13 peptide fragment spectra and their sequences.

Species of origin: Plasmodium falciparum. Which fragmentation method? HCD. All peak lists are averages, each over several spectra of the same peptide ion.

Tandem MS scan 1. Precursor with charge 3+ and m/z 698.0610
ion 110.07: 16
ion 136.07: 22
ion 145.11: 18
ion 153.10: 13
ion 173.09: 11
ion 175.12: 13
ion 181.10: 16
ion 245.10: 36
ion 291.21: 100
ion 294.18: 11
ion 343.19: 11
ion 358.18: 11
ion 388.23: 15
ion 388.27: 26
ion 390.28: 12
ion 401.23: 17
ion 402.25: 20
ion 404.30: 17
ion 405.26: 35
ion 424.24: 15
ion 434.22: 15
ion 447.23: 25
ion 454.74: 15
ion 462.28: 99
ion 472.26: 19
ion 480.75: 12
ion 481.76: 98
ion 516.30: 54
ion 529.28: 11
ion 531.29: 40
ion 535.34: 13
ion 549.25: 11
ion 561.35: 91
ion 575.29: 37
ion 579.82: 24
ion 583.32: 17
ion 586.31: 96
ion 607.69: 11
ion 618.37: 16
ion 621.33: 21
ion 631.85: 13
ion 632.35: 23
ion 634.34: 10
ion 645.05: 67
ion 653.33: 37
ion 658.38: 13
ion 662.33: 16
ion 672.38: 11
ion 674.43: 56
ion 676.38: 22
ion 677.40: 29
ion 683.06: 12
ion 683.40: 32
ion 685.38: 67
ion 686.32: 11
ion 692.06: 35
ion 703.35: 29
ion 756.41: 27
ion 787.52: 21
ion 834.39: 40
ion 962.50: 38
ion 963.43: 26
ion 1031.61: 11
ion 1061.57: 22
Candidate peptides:
1. (+144.10)-VK(+144.10)DTDDVPM(+15.99)ILVGNK(+144.10) (confidence 99%)
Order not fixed by the main ion series: V1-D5
Peak identities: 291.21 -> y1; 405.26 -> y2; 462.28 -> y3; 561.35 -> y4; 674.43 -> y5; 787.52 -> y6; 1031.61 -> y8; 516.30 -> y8++; 424.24 -> b5++; 962.50 -> b6; 481.76 -> b6++; 1061.57 -> b7; 531.29 -> b7++; 579.82 -> b8++; 653.33 -> b9++; 388.23 -> y2-NH3; 692.06 -> p-H2O+++; 245.10 -> internal PM(+15.99); 358.18 -> internal PM(+15.99)I; 145.11 -> tag ion

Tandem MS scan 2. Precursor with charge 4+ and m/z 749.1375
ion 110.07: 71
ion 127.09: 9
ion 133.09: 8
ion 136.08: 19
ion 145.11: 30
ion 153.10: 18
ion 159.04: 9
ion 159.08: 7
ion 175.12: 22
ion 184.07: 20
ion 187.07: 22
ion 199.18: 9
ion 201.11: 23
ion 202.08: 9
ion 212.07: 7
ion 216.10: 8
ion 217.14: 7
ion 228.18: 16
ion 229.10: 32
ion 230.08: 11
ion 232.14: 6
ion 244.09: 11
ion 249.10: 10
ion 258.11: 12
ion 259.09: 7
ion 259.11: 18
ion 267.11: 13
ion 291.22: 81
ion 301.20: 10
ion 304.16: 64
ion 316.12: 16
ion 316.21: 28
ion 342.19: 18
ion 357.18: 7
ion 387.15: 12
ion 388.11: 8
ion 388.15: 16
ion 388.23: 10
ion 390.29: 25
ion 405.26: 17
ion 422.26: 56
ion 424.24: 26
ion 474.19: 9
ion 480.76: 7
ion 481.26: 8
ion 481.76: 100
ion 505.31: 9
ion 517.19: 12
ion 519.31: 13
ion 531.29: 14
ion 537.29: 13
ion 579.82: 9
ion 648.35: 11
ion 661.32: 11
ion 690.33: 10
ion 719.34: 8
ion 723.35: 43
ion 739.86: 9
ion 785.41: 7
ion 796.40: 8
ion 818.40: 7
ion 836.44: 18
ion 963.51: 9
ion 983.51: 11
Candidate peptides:
1. (+144.10)-VK(+144.10)DTDDVPMILVGNK(+144.10)C(+57.02)DLEDER (confidence 99%)
Order not fixed by the main ion series: V1-D3, T4-D5, M9-I10, G13-D17, L18-D20
Peak identities: 175.12 -> y1; 304.16 -> y2; 661.32 -> y5; 690.33 -> y10++; 739.86 -> y11++; 796.40 -> y12++; 316.21 -> b3++; 424.24 -> b5++; 481.76 -> b6++; 531.29 -> b7++; 579.82 -> b8++; 342.19 -> internal PMI; 145.11 -> tag ion

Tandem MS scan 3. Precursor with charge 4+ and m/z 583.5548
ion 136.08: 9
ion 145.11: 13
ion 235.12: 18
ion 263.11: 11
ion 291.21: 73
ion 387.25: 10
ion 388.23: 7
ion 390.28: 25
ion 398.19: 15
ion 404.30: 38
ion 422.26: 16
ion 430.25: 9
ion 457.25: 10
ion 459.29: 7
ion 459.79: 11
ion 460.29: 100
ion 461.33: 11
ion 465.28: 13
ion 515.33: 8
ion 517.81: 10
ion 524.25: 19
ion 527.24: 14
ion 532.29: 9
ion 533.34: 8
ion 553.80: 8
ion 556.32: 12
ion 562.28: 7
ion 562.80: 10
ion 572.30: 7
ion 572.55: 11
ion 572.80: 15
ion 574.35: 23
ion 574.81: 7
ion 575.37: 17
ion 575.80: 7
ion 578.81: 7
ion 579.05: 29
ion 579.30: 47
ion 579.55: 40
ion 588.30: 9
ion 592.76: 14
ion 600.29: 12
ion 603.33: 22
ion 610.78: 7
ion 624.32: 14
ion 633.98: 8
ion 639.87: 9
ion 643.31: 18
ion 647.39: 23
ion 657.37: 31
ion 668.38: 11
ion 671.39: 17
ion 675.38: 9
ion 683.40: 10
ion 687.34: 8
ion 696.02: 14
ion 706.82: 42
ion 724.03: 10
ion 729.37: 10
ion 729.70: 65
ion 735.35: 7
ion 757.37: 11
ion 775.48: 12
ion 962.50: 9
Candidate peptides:
1. (+144.10)-TYDRDNSGMIDK(+144.10)NELK(+144.10) (confidence 99%)
Order not fixed by the main ion series: Y2-D3, R4-D5, N6-S7
Peak identities: 291.21 -> y1; 404.30 -> y2; 533.34 -> y3; 647.39 -> y4; 460.29 -> y5++; 517.81 -> y6++; 574.35 -> y7++; 639.87 -> y8++; 668.38 -> y9++; 603.33 -> y13+++; 696.02 -> y15+++; 524.25 -> b3; 398.19 -> b5++; 527.24 -> b8++; 592.76 -> b9++; 706.82 -> b11++; 562.28 -> b12+++; 600.29 -> b13+++; 643.31 -> b14+++; 515.33 -> y3-H2O; 579.05 -> p-H2O++++; 579.30 -> p-NH3++++; 387.25 -> internal K(+144.10)N; 388.23 -> internal DK(+144.10); 136.08 -> Y immonium; 145.11 -> tag ion; 579.55 -> p-NH3++++ 13C

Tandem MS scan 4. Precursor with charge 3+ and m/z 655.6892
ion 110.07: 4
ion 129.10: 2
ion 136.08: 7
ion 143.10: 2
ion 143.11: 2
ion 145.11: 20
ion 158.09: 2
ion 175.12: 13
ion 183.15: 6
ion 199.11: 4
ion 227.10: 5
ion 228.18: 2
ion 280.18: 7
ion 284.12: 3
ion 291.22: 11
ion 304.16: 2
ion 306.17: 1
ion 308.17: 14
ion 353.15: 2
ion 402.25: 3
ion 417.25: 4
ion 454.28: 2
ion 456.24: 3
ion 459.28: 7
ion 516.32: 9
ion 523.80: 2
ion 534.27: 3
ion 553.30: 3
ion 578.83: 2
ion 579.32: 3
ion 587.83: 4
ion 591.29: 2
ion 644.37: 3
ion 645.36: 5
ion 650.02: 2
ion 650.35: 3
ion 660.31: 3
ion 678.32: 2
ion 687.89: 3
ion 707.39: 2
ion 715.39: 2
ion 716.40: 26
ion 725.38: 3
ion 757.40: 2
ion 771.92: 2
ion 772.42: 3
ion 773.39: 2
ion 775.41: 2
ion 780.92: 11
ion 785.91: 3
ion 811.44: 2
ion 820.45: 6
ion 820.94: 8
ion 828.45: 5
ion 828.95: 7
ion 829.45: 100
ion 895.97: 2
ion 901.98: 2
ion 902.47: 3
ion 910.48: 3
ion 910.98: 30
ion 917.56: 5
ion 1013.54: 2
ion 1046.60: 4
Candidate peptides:
1. (+144.10)-YPEGSLQEK(+144.10)EVLER (confidence 99%)
Order not fixed by the main ion series: none
Peak identities: 175.12 -> y1; 304.16 -> y2; 417.25 -> y3; 516.32 -> y4; 645.36 -> y5; 917.56 -> y6; 459.28 -> y6++; 1046.60 -> y7; 523.80 -> y7++; 587.83 -> y8++; 644.37 -> y9++; 687.89 -> y10++; 716.40 -> y11++; 780.92 -> y12++; 829.45 -> y13++; 553.30 -> y13+++; 308.17 -> b1; 534.27 -> b3; 591.29 -> b4; 678.32 -> b5; 725.38 -> b10++; 895.97 -> b13++; 158.09 -> y1-NH3; 578.83 -> y8-H2O++; 579.32 -> y8-NH3++; 707.39 -> y11-H2O++; 771.92 -> y12-H2O++; 772.42 -> y12-NH3++; 820.45 -> y13-H2O++; 820.94 -> y13-NH3++; 660.31 -> b5-H2O; 773.39 -> b6-H2O; 280.18 -> a1; 650.02 -> p-NH3+++; 199.11 -> internal PE-CO; 227.10 -> internal PE; 284.12 -> internal PEG; 402.25 -> internal EK(+144.10); 136.08 -> Y immonium; 145.11 -> tag ion; 650.35 -> p-NH3+++ 13C

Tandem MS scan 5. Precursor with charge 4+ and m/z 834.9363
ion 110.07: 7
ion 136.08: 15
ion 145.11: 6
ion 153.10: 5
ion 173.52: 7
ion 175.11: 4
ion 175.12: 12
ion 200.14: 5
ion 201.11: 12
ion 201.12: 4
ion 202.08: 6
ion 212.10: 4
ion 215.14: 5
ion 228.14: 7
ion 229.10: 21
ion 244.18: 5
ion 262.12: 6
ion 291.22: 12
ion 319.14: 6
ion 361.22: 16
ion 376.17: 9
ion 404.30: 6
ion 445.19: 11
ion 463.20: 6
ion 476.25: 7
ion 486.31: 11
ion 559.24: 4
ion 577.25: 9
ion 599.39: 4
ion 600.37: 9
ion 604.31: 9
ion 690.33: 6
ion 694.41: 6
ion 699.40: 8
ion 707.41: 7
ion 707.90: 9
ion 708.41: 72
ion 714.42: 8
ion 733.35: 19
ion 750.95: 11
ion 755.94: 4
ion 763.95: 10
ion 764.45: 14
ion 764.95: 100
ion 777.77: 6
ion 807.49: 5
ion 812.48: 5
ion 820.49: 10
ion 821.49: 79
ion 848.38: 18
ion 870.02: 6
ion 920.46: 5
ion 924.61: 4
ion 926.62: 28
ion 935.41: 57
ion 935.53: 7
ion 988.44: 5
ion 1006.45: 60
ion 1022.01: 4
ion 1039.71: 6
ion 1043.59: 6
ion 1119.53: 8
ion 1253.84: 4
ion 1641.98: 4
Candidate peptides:
1. (+144.10)-VLELDNVK(+144.10)SEIIPMFSNLASDEQDSVR (confidence 99%)
Order not fixed by the main ion series: L2-E3, N6-K8, S9-E10, F15-N17, S25-V26
Peak identities: 175.12 -> y1; 361.22 -> y3; 476.25 -> y4; 604.31 -> y5; 733.35 -> y6; 848.38 -> y7; 935.41 -> y8; 1006.45 -> y9; 1119.53 -> y10; 244.18 -> b1; 486.31 -> b3; 599.39 -> b4; 714.42 -> b5; 600.37 -> b8++; 708.41 -> b10++; 764.95 -> b11++; 1641.98 -> b12; 821.49 -> b12++; 870.02 -> b13++; 935.53 -> b14++; 988.44 -> y9-H2O; 699.40 -> b10-H2O++; 755.94 -> b11-H2O++; 812.48 -> b12-H2O++; 1043.59 -> b16-H2O++; 200.14 -> internal NL-CO; 201.11 -> internal PM-CO; 202.08 -> internal SN; 228.14 -> internal NL; 229.10 -> internal PM; 376.17 -> internal PMF; 463.20 -> internal PMFS; 577.25 -> internal PMFSN; 690.33 -> internal PMFSNL; 145.11 -> tag ion

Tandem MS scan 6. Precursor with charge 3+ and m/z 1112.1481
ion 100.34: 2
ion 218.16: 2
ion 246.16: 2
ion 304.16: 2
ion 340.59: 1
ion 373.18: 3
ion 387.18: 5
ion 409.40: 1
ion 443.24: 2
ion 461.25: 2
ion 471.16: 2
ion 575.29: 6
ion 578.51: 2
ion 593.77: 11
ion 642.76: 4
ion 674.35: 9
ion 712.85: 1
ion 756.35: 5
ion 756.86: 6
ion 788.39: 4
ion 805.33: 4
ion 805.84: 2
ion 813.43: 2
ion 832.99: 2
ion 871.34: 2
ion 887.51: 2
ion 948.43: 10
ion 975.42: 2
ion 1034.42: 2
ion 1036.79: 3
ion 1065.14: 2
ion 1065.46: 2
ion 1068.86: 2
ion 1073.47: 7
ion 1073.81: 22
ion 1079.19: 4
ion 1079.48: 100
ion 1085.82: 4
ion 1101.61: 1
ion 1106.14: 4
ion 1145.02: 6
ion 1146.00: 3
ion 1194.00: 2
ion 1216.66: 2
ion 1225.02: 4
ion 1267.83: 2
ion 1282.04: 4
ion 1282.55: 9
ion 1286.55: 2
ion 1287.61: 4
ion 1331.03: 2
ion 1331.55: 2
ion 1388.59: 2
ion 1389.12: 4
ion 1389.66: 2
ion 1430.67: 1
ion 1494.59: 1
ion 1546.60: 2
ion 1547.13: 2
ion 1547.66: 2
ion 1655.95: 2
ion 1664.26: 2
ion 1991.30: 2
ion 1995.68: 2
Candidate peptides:
1. (+144.10)-TNTNVNC(+57.02)PIEC(+57.02)FMPLDVQADREDS(+79.97)RE (confidence 90%)
Order not fixed by the main ion series: N2-T3, P8-E10, C11-M13, P14-D16, V17-D20, R21-D23, R25-E26
Peak identities: 304.16 -> y2; 471.16 -> y3; 871.34 -> y6; 642.76 -> y10++; 805.33 -> y13++; 1194.00 -> y19++; 1331.03 -> y21++; 246.16 -> b1; 461.25 -> b3; 575.29 -> b4; 674.35 -> b5; 788.39 -> b6; 948.43 -> b7; 1287.61 -> b10; 373.18 -> y3-H3PO4; 387.18 -> y6-H3PO4++; 593.77 -> y10-H3PO4++; 1494.59 -> y12-H2O; 756.35 -> y13-H3PO4++; 975.42 -> y16-H3PO4++; 1145.02 -> y19-H3PO4++; 1225.02 -> y20-H3PO4++; 1282.04 -> y21-H3PO4++; 1388.59 -> y23-H3PO4++; 443.24 -> b3-H2O; 218.16 -> a1; 1079.48 -> p-H3PO4+++; 1106.14 -> p-H2O+++; 756.86 -> y13-H3PO4++ 13C; 805.84 -> y13++ 13C; 1282.55 -> y21-H3PO4++ 13C; 1331.55 -> y21++ 13C

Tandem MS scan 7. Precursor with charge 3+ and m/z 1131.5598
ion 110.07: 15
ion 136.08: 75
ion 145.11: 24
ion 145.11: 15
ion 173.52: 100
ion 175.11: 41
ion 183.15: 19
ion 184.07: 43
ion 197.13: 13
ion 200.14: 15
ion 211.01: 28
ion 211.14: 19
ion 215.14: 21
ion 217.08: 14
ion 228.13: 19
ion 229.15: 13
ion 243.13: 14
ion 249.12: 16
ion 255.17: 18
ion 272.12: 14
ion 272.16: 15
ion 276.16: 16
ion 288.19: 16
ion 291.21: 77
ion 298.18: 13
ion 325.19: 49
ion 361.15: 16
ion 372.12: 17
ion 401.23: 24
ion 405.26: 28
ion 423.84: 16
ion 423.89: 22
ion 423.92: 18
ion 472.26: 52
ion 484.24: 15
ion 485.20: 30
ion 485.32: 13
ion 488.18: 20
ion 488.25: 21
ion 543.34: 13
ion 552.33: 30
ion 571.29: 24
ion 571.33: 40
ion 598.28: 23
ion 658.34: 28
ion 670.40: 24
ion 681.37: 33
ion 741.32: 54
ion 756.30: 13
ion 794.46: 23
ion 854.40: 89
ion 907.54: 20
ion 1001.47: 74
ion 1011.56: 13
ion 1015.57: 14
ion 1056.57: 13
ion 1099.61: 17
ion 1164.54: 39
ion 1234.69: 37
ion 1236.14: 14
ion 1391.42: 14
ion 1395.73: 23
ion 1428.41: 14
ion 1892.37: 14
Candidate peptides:
1. (+144.10)-YC(+57.02)C(+57.02)LLFYPLNYTFVC(+57.02)PTEIIEFNK(+144.10) (confidence 90%)
Order not fixed by the main ion series: Y1-L4, P8-C15, P16-E18
Peak identities: 291.21 -> y1; 405.26 -> y2; 552.33 -> y3; 681.37 -> y4; 794.46 -> y5; 907.54 -> y6; 1234.69 -> y9; 741.32 -> b4; 854.40 -> b5; 1001.47 -> b6; 1164.54 -> b7; 325.19 -> internal PLN; 488.18 -> internal C(+57.02)PTE; 488.25 -> internal YPLN; 136.08 -> Y immonium; 145.11 -> tag ion

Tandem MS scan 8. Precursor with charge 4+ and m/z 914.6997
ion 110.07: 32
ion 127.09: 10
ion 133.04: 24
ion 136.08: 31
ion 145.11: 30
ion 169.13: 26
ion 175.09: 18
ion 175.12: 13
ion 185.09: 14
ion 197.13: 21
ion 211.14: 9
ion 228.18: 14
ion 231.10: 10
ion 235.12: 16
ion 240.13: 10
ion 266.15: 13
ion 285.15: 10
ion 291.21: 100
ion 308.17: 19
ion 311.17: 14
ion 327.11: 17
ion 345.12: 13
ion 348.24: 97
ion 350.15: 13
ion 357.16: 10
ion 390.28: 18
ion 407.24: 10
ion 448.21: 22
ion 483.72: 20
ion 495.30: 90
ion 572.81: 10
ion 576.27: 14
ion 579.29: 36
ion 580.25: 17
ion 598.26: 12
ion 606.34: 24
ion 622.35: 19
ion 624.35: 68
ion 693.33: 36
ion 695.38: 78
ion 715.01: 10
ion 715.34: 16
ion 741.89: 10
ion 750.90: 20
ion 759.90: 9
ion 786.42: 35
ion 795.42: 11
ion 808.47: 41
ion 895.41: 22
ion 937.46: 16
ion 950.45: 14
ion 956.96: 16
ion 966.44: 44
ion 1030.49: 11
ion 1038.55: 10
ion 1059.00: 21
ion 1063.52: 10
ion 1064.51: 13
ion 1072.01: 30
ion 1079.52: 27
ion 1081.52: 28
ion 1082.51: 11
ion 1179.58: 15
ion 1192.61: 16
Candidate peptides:
1. (+144.10)-YVGDNW(+15.99)AILFSHPHDFTPVC(+57.02)TTELAEFGK(+144.10) (confidence 99%)
Order not fixed by the main ion series: G3-D4, F10-D15, T17-T21, T22-E23
Peak identities: 291.21 -> y1; 348.24 -> y2; 495.30 -> y3; 624.35 -> y4; 695.38 -> y5; 808.47 -> y6; 1038.55 -> y8; 308.17 -> b1; 407.24 -> b2; 579.29 -> b4; 693.33 -> b5; 895.41 -> b6; 966.44 -> b7; 1079.52 -> b8; 1192.61 -> b9; 956.96 -> b15++; 1030.49 -> b16++; 606.34 -> y4-H2O; 1072.01 -> b17-H2O++; 169.13 -> internal PV-CO; 197.13 -> internal PV; 231.10 -> internal TE; 235.12 -> internal HP; 350.15 -> internal PHD; 357.16 -> internal PVC(+57.02); 598.26 -> internal PHDFT; 110.07 -> H immonium; 133.04 -> C(cam) immonium; 136.08 -> Y immonium; 145.11 -> tag ion

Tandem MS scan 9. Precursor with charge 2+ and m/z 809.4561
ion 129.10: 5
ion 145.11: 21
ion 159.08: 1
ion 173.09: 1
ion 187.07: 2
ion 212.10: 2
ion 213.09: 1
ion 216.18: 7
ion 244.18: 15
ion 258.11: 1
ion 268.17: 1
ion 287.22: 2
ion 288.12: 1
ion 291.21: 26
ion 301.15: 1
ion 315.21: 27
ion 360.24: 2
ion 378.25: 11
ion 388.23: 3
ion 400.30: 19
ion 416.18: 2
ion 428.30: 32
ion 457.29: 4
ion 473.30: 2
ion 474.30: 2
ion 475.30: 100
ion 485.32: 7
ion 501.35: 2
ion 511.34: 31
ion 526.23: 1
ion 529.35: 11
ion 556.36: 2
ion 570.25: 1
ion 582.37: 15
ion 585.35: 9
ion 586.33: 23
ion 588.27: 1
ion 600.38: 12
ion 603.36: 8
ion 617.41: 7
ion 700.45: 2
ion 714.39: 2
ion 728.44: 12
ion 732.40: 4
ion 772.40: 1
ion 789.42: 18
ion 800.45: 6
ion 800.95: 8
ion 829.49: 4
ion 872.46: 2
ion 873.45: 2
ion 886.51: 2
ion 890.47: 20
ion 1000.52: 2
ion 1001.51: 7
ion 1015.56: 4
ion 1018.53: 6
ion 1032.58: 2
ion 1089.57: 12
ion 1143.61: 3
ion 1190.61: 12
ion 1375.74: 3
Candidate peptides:
1. (+144.10)-VALTAQTGEQPSK(+144.10) (confidence 99%)
Order not fixed by the main ion series: none
Peak identities: 291.21 -> y1; 378.25 -> y2; 475.30 -> y3; 603.36 -> y4; 732.40 -> y5; 789.42 -> y6; 890.47 -> y7; 1018.53 -> y8; 1089.57 -> y9; 1190.61 -> y10; 244.18 -> b1; 315.21 -> b2; 428.30 -> b3; 529.35 -> b4; 600.38 -> b5; 728.44 -> b6; 829.49 -> b7; 886.51 -> b8; 1015.56 -> b9; 1143.61 -> b10; 360.24 -> y2-H2O; 457.29 -> y3-H2O; 585.35 -> y4-H2O; 586.33 -> y4-NH3; 714.39 -> y5-H2O; 772.40 -> y6-NH3; 872.46 -> y7-H2O; 873.45 -> y7-NH3; 1000.52 -> y8-H2O; 1001.51 -> y8-NH3; 511.34 -> b4-H2O; 582.37 -> b5-H2O; 216.18 -> a1; 287.22 -> a2; 400.30 -> a3; 501.35 -> a4; 700.45 -> a6; 800.45 -> p-H2O++; 800.95 -> p-NH3++; 159.08 -> internal TG; 173.09 -> internal TA; 187.07 -> internal GE; 258.11 -> internal EQ; 288.12 -> internal TGE; 301.15 -> internal TAQ; 416.18 -> internal QTGE; 145.11 -> tag ion

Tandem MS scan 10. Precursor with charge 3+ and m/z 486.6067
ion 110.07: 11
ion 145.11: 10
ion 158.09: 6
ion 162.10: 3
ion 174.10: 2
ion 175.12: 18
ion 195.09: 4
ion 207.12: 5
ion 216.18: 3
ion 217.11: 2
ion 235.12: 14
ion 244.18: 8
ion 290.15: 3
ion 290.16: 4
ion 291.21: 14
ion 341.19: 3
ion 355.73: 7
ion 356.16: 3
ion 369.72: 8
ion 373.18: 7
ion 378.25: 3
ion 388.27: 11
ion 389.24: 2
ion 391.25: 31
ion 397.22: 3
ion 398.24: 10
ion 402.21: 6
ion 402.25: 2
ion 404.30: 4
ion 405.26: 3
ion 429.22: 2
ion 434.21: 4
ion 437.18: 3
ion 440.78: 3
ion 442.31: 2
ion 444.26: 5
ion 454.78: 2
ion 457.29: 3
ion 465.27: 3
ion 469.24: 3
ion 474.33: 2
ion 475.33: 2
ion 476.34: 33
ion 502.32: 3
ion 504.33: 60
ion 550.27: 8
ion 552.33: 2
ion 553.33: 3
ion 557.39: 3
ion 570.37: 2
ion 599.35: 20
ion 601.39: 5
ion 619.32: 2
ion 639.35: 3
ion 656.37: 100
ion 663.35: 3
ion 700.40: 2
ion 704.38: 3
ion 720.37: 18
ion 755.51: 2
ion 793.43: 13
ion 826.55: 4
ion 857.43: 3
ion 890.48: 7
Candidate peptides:
1. (+144.10)-VFIPHGLIM(+15.99)DR (confidence 99%)
Order not fixed by the main ion series: none
Peak identities: 175.12 -> y1; 290.15 -> y2; 437.18 -> y3; 550.27 -> y4; 663.35 -> y5; 720.37 -> y6; 857.43 -> y7; 429.22 -> y7++; 244.18 -> b1; 391.25 -> b2; 504.33 -> b3; 601.39 -> b4; 369.72 -> b5++; 398.24 -> b6++; 454.78 -> b7++; 158.09 -> y1-NH3; 373.18 -> y3-CH4SO; 599.35 -> y5-CH4SO; 656.37 -> y6-CH4SO; 793.43 -> y7-CH4SO; 397.22 -> y7-CH4SO++; 890.48 -> y8-CH4SO; 216.18 -> a1; 476.34 -> a3; 465.27 -> p-CH4SO+++; 195.09 -> internal HG; 207.12 -> internal PH-CO; 235.12 -> internal PH; 110.07 -> H immonium; 145.11 -> tag ion

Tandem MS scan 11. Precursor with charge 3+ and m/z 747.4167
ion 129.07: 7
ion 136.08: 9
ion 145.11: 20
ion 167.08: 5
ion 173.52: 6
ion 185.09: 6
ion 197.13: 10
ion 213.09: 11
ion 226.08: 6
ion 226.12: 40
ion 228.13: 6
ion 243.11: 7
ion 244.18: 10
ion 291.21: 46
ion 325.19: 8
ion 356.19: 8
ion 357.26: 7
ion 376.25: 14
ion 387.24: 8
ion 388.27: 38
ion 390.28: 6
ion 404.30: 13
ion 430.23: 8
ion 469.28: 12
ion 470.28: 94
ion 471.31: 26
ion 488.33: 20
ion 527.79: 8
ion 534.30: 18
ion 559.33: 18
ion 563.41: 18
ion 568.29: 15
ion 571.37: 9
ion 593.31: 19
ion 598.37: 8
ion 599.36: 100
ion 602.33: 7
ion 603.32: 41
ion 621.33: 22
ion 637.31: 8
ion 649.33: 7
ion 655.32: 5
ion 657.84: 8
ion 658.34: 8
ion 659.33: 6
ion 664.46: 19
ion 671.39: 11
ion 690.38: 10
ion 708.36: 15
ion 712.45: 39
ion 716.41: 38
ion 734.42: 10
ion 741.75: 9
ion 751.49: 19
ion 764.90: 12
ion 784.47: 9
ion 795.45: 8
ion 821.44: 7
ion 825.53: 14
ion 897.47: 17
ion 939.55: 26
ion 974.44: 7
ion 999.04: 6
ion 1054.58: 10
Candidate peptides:
1. (+144.10)-VINQILTEMDGMSTK(+144.10)K(+144.10) (confidence 99%)
Order not fixed by the main ion series: G11-M12
Peak identities: 291.21 -> y1; 563.41 -> y2; 664.46 -> y3; 751.49 -> y4; 376.25 -> y4++; 939.55 -> y6; 470.28 -> y6++; 1054.58 -> y7; 527.79 -> y7++; 593.31 -> y8++; 657.84 -> y9++; 708.36 -> y10++; 764.90 -> y11++; 821.44 -> y12++; 999.04 -> y15++; 244.18 -> b1; 357.26 -> b2; 471.31 -> b3; 599.36 -> b4; 712.45 -> b5; 825.53 -> b6; 571.37 -> a4; 741.75 -> p-NH3+++; 228.13 -> internal IN; 243.11 -> internal NQ; 356.19 -> internal INQ; 469.28 -> internal INQI; 145.11 -> tag ion; 658.34 -> y9++ 13C

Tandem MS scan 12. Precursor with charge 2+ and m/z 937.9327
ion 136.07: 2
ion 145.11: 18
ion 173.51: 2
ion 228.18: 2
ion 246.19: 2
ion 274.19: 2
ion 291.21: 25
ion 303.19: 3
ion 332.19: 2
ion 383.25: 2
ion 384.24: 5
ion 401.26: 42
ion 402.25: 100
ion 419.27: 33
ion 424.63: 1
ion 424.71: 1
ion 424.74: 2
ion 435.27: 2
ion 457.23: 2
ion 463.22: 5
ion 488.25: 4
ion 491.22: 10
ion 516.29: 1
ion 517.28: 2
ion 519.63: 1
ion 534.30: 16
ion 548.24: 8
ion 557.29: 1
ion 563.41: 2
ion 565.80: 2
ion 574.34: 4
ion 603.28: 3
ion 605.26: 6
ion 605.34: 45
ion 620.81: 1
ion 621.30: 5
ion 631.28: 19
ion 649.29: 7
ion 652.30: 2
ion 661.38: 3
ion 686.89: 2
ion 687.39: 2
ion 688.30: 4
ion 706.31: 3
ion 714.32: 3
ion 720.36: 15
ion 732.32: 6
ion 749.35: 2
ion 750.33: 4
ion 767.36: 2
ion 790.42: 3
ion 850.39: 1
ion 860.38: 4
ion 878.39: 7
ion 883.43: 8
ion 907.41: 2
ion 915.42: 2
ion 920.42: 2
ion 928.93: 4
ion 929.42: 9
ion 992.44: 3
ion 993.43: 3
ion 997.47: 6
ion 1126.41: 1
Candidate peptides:
1. (+144.10)-WC(+57.02)GTTQNYDADQK(+144.10) (confidence 99%)
Order not fixed by the main ion series: W1-C2
Peak identities: 291.21 -> y1; 419.27 -> y2; 534.30 -> y3; 605.34 -> y4; 720.36 -> y5; 883.43 -> y6; 997.47 -> y7; 491.22 -> b2; 548.24 -> b3; 649.29 -> b4; 750.33 -> b5; 878.39 -> b6; 992.44 -> b7; 274.19 -> y1-NH3; 401.26 -> y2-H2O; 402.25 -> y2-NH3; 516.29 -> y3-H2O; 517.28 -> y3-NH3; 631.28 -> b4-H2O; 732.32 -> b5-H2O; 860.38 -> b6-H2O; 303.19 -> a1; 463.22 -> a2; 621.30 -> a4; 850.39 -> a6; 928.93 -> p-H2O++; 929.42 -> p-NH3++; 136.07 -> Y immonium; 145.11 -> tag ion; 993.43 -> b7 13C

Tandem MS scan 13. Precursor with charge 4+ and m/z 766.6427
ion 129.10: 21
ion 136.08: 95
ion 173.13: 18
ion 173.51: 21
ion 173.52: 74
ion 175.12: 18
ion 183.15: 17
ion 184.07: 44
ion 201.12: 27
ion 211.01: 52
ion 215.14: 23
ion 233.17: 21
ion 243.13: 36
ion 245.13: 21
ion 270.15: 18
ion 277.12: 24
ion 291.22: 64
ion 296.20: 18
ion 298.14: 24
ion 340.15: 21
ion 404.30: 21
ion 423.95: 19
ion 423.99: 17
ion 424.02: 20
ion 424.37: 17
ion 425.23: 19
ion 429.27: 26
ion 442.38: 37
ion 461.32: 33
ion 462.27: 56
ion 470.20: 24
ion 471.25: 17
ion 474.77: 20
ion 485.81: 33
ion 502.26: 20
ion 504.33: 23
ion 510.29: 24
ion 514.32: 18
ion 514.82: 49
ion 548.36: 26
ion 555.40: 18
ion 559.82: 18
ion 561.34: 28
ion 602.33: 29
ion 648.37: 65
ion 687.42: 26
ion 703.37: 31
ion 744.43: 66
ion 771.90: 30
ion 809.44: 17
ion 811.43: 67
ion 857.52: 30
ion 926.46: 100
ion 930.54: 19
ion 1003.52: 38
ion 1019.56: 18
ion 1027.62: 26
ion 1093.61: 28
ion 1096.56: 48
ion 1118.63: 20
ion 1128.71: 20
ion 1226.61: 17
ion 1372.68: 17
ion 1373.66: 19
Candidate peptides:
1. (+144.10)-TLSSSTQATIEIDSLFEGIDYSVTVSR (confidence 90%)
Order not fixed by the main ion series: T1-L15, F16-E17, G18-I19, T24-S26
Peak identities: 175.12 -> y1; 462.27 -> y4; 561.34 -> y5; 648.37 -> y6; 811.43 -> y7; 926.46 -> y8; 1096.56 -> y10; 1372.68 -> y12; 602.33 -> b5-H2O; 703.37 -> b6-H2O; 1003.52 -> b9-H2O; 471.25 -> internal IEID; 136.08 -> Y immonium; 1373.66 -> y12 13C